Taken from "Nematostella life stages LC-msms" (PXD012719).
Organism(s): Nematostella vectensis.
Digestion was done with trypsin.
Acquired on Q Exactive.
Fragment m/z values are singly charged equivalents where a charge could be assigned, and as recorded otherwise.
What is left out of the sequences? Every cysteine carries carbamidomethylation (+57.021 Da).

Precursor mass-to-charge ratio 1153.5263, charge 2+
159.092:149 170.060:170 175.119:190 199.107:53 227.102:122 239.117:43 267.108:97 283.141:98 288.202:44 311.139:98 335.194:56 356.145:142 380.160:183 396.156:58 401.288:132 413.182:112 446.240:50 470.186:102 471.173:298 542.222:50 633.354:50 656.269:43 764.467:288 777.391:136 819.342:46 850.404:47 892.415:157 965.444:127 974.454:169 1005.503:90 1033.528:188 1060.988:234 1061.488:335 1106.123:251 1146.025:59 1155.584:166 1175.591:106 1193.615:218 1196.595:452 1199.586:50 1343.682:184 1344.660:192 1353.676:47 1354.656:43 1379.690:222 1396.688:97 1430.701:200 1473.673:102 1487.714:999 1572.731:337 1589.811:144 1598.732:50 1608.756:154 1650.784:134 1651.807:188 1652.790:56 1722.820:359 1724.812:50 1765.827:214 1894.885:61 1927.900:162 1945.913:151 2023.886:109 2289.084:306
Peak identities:
1722.820	y15
471.173	b3
892.415	y8
1608.756	y14-NH3
777.391	y7
311.139	b2
283.141	a2
1396.688	y12
1005.503	y9
Proposed peptides:
  FYCLPDNYEVIDSSLDDIK: 90%
Error: -3.5 ppm; Matched intensity: 15%; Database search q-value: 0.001; Protein match: Ubiquitin carboxyl-terminal hydrolase 39 (NEMVEDRAFT_v1g93567, A7RU34); Location: 83-101; Order not fixed by the main ion series: F1-Y2, P5-N7, Y8-V10, S13-K19